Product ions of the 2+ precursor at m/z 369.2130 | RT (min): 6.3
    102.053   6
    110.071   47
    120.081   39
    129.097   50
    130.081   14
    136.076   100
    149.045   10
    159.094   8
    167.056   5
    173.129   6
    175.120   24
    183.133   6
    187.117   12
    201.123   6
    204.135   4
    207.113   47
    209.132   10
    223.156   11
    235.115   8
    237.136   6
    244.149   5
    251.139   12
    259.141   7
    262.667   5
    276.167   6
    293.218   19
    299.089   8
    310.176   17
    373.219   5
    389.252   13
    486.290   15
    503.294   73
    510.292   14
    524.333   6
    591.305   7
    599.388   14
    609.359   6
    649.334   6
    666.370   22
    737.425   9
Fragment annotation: 136.08 imm Y, 310.18 y2, 510.29 y4, 591.31 b6, 609.36 y5
Match: AGVTVYK [85%]; or other [15%]
Theoretical neutral mass: 736.4119 Da; Precursor error: -0.7 ppm; Intensity explained: 21%; Cleavages seen: 4 of 6; Cleavage: one end was not made by the enzyme; Stretches of unproven order: A1-G2, T4-V5

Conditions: The digest was prepared with trypsin.